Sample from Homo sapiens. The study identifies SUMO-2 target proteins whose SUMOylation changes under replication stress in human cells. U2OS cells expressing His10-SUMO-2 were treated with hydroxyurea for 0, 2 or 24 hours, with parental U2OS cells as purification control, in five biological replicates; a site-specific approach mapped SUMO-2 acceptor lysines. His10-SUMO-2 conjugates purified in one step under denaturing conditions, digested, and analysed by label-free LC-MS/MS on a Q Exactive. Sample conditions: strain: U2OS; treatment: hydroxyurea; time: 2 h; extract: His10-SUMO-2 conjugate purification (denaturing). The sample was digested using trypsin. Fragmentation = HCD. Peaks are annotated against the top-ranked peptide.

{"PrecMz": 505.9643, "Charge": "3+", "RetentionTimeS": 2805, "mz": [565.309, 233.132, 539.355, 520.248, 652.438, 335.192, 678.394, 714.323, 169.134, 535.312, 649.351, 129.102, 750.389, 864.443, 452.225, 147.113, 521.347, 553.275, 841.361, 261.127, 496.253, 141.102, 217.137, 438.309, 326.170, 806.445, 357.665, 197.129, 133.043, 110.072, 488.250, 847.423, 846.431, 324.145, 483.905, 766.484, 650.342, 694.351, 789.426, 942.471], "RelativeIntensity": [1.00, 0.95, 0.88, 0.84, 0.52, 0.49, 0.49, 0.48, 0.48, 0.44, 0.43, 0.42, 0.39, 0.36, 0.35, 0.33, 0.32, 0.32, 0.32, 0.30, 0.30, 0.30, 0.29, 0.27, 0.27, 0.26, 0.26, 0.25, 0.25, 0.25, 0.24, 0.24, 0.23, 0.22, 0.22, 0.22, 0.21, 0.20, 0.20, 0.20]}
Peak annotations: y1 +K = 147.11; y3 +ST = 335.19; y5 +SI = 535.31; y6 +N = 649.35; y8 +NT = 864.44; b4 = 438.31; b5 +T = 539.36; b6 +I = 652.44; b7 +N = 766.48; y1-H2O = 129.10; y8-H2O = 846.43; y8-NH3 = 847.42; b5-H2O = 521.35
Best candidate: KPIVTINTNSISTK (high)
Molecular formula: C66H118N18O22
Calculated monoisotopic mass: 1514.8668 Da
Source protein: Zinc finger MYM-type protein 4 (ZMYM4, Q5VZL5)
Protein positions: 430-443
Protein's organism: Homo sapiens